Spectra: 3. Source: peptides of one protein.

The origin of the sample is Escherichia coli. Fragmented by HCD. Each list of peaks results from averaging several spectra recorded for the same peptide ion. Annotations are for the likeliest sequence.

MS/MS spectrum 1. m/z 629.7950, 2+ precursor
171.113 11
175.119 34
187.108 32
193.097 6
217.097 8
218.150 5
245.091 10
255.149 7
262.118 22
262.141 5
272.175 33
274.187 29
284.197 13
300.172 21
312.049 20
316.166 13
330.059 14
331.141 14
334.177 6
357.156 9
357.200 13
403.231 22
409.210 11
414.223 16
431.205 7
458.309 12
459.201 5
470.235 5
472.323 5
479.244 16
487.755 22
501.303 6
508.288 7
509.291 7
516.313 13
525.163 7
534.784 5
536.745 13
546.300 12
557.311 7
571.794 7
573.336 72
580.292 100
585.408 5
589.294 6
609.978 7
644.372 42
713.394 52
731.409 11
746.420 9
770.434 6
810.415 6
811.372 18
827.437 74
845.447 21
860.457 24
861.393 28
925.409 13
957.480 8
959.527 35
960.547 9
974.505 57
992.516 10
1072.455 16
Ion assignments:
175.12	y1
274.19	y2
403.23	y3
516.31	y4
573.34	y5
644.37	y6
811.37	y7
925.41	y8
536.75	y9^2
187.11	b2
334.18	b3
713.39	y7-H3PO4
357.20	y7-H3PO4^2
827.44	y8-H3PO4
414.22	y8-H3PO4^2
974.51	y9-H3PO4
487.76	y9-H3PO4^2
316.17	b3-H2O
171.11	int(GL)
262.12	int(FN)
Peptide call: SVFNS(ph)AGLEVR
P(correct): 0.99
Alternatives: none close

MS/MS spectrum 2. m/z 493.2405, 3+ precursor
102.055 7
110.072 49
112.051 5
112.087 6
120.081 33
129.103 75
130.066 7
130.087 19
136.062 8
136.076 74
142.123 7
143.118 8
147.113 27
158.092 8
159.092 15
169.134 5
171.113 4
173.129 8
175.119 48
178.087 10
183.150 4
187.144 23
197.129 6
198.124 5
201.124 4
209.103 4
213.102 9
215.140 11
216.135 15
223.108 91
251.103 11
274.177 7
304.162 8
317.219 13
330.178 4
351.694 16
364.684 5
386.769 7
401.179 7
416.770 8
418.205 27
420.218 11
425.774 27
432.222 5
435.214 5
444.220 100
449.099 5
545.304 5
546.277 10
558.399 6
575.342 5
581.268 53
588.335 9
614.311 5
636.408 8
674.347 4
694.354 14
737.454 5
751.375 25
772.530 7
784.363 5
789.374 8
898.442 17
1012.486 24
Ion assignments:
175.12	y1
304.16	y2
418.21	y3
581.27	y4
694.35	y5
751.38	y6
898.44	y7
1012.49	y8
614.31	y10^2
251.10	b2
784.36	b7
158.09	y1-NH3
401.18	y3-NH3
223.11	a2
143.12	int(GL-CO)
171.11	int(GL)
198.12	int(SK-H2O)
216.14	int(SK)
330.18	int(SKN)
432.22	int(NFGL)
102.06	E immonium
112.09	R-NH3 immonium
120.08	F immonium
136.08	Y immonium
Peptide call: SYSKNFGLYNER
P(correct): 0.99
Alternatives: none close

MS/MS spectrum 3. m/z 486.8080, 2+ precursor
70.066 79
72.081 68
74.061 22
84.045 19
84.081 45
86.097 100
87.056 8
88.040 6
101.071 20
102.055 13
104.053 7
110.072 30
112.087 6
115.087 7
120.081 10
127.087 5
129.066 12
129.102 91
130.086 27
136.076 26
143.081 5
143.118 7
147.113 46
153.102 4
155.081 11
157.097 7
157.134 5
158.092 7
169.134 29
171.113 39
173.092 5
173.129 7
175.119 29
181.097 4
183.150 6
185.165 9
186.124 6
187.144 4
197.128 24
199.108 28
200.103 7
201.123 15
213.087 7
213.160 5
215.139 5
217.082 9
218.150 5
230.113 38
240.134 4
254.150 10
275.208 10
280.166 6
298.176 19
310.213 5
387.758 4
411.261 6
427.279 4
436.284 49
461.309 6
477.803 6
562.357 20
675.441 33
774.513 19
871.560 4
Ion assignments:
147.11	y1
275.21	y2
461.31	y4
562.36	y5
675.44	y6
774.51	y7
387.76	y7^2
871.56	y8
436.28	y8^2
199.11	b2
298.18	b3
411.26	b4
129.10	y1-H2O
130.09	y1-NH3
427.28	y8-H2O^2
181.10	b2-H2O
280.17	b3-H2O
74.06	a1
171.11	a2
477.80	precursor-H2O^2
169.13	int(PV-CO)
185.17	int(VL-CO)
187.14	int(LT-CO)
197.13	int(PV)
213.16	int(VL)
215.14	int(LT)
310.21	int(PVL)
70.07	P immonium
72.08	V immonium
84.08	K-NH3 immonium
86.10	L/I immonium
Peptide call: TPVLTSVKK
P(correct): 0.99
Alternatives: none close

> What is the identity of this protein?
Aspartate aminotransferase (aspC, P00509).

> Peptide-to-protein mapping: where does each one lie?
TPVLTSVKK (43-51), SVFNSAGLEVR (135-145), SYSKNFGLYNER (243-254).

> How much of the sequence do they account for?
Covered residues: 32/396 (8%).